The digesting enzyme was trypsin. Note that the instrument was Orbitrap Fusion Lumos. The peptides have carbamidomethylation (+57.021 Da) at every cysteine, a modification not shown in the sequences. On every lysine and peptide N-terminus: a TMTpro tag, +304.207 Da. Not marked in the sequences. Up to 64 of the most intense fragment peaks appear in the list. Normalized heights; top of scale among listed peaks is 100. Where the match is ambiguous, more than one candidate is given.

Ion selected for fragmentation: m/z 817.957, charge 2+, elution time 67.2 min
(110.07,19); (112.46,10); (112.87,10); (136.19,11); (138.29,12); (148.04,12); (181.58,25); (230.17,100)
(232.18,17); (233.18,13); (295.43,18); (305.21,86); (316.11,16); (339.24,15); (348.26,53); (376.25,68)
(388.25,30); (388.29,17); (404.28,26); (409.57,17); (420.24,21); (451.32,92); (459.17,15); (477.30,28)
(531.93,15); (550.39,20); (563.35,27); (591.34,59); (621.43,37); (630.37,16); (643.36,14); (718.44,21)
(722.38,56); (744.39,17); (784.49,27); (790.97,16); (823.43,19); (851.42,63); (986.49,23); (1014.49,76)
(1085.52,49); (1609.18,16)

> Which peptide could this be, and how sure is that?
ATNMEYAVK
Estimated confidence: 0.99

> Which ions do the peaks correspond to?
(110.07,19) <unassigned>; (112.46,10) <unassigned>; (112.87,10) <unassigned>; (136.19,11) <unassigned>; (138.29,12) <unassigned>; (148.04,12) <unassigned>; (181.58,25) <unassigned>; (230.17,100) <unassigned>
(232.18,17) <unassigned>; (233.18,13) <unassigned>; (295.43,18) <unassigned>; (305.21,86) <whole tag>; (316.11,16) <unassigned>; (339.24,15) <unassigned>; (348.26,53) <a1>; (376.25,68) <b1>
(388.25,30) <unassigned>; (388.29,17) <unassigned>; (404.28,26) <unassigned>; (409.57,17) <unassigned>; (420.24,21) <unassigned>; (451.32,92) <y1>; (459.17,15) <unassigned>; (477.30,28) <b2>
(531.93,15) <unassigned>; (550.39,20) <y2>; (563.35,27) <a3>; (591.34,59) <b3>; (621.43,37) <y3>; (630.37,16) <unassigned>; (643.36,14) <unassigned>; (718.44,21) <unassigned>
(722.38,56) <b4>; (744.39,17) <unassigned>; (784.49,27) <y4>; (790.97,16) <unassigned>; (823.43,19) <a5>; (851.42,63) <b5>; (986.49,23) <a6>; (1014.49,76) <b6>
(1085.52,49) <b7>; (1609.18,16) <unassigned>

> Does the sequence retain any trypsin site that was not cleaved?
There are none.

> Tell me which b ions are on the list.
b1, b2, b3, b4, b5, b6 and b7.

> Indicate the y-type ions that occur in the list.
y1, y2, y3 and y4.

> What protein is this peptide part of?
Ribosomal protein S6 kinase alpha-1 (Rps6ka1, P18653), residues 428 to 436.